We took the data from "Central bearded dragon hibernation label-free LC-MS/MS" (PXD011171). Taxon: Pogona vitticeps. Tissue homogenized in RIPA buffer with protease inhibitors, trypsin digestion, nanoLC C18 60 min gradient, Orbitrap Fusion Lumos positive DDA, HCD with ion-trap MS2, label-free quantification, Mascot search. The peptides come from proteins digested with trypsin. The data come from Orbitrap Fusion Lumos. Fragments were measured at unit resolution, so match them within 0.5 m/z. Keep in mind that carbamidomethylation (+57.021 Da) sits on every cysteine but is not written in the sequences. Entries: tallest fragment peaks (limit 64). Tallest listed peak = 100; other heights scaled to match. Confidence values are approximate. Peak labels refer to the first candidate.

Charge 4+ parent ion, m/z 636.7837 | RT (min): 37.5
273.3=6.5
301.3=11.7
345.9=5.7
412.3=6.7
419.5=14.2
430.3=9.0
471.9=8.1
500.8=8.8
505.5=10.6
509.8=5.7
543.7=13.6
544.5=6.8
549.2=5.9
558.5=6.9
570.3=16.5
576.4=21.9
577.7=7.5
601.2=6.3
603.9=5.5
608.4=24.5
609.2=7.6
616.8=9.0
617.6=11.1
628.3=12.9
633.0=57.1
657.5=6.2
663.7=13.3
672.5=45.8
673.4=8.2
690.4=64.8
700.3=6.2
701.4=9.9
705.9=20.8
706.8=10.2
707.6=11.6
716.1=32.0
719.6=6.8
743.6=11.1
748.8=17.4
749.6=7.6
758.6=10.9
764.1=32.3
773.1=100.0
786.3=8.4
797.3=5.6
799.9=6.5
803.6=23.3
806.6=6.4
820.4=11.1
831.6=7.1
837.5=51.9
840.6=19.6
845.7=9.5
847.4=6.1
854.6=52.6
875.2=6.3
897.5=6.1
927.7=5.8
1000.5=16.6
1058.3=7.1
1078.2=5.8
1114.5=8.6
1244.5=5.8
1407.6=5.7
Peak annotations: 505.5 [y4], 576.4 [y5], 690.4 [y6], 345.9 [y6^2], 837.5 [y7], 419.5 [y7^2], 1000.5 [y8], 500.8 [y8^2], 1114.5 [y9], 601.2 [y10^2], 1058.3 [y18^2], 705.9 [y18^3], 748.8 [y19^3], 301.3 [b2], 430.3 [b3], 543.7 [b9^2], 608.4 [b10^2], 672.5 [b11^2], 716.1 [b12^2], 773.1 [b13^2], 854.6 [b14^2], 570.3 [b14^3], 1078.2 [b18^2], 820.4 [y7-17], 412.3 [b3-18], 764.1 [b13-18^2], 845.7 [b14-18^2], 273.3 [a2]
Peptide: HYEPSRNSDEQSNYFNADRSK
Probability correct: 0.99
Molecular formula: C106H154N34O40
Calculated monoisotopic mass: 2543.1062 Da
Matched intensity: 64%
Neutral mass: 2543.106 Da